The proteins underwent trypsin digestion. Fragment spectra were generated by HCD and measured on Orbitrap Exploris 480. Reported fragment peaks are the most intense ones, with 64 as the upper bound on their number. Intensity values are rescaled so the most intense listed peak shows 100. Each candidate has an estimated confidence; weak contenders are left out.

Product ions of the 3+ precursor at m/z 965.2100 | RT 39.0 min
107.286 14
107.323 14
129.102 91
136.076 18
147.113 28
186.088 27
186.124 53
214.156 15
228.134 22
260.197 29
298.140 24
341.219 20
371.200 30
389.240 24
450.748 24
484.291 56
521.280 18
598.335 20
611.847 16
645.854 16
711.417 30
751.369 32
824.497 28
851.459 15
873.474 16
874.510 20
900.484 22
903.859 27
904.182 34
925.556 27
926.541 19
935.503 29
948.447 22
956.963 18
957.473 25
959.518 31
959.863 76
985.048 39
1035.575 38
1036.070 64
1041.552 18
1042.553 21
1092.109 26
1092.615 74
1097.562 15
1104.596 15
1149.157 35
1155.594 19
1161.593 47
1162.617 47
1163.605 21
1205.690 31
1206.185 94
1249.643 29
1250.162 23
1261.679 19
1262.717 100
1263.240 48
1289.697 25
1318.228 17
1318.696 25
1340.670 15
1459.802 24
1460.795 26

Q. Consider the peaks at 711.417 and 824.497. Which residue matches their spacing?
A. For a gap of 113.080, the match is leucine or isoleucine (L/I), with residue mass 113.084.

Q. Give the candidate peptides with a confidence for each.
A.
1. NAGKINLITPAEIVGLKGDDTLTAVEIK (probable, 90%)

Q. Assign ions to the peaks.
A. y1 (147.113); y2 (260.197); y3 (389.240); y8 (874.510); y10 (1104.596); y11 (1161.593); y12 (1289.697); y14 (1459.802); y19 2+ (985.048); y20 2+ (1035.575); y21 2+ (1092.109); y23 2+ (1205.690); b2 (186.088); b4 (371.200); b5 (484.291); b6 (598.335); b7 (711.417); b8 (824.497); b9 (925.556); b12 2+ (611.847); y1-H2O (129.102); int. PAE (298.140); int. INL (341.219); y20 2+ M+1 (1036.070); y14 M+1 (1460.795)

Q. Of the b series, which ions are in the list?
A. b2, b4, b5, b6, b7, b8, b9 and b12.

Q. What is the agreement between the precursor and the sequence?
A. Compared with the calculated m/z (965.2130), the error amounts to -3.1 ppm.

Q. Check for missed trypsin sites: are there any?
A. Yes, 2: after K4 and K17.